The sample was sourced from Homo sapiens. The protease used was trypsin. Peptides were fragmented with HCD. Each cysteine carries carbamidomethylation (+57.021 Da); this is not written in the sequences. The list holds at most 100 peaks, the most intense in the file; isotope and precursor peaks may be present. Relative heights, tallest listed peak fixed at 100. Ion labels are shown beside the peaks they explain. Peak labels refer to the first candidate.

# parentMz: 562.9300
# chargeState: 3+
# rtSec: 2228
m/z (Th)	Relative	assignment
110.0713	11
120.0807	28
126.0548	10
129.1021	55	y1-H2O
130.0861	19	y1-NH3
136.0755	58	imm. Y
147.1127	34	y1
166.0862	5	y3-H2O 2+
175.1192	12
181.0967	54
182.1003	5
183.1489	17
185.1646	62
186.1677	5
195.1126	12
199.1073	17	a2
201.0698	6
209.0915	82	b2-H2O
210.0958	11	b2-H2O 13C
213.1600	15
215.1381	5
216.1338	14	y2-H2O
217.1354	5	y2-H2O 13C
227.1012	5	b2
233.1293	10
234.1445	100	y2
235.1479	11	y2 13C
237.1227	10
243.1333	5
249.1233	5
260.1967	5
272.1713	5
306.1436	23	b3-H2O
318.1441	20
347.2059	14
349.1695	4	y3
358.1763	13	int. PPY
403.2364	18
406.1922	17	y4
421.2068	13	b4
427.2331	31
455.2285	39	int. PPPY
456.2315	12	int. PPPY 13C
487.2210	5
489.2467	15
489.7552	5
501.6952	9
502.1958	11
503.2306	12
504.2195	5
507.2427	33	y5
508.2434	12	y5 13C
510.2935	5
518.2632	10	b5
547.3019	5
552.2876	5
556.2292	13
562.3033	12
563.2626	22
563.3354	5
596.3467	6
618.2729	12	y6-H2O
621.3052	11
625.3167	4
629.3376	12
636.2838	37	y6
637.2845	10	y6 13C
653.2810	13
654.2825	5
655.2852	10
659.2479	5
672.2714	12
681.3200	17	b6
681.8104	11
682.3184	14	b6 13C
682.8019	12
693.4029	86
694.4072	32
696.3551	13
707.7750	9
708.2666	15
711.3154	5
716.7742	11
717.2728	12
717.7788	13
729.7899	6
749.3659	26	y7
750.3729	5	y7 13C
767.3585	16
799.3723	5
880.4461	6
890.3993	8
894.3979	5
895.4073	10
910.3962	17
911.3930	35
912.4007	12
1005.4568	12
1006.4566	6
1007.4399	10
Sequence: EPPPPYPCIETGDSK
How sure: 90%
Modified residues: only the fixed ones | Precursor error: +4.4 ppm | Bond coverage: 11 of 14 | Protein match: Protein N-terminal glutamine amidohydrolase (NTAQ1, Q96HA8) | Species: Homo sapiens | Neutral mass: 1685.768 Da | Order taken from the database: E1-P2, P7-C8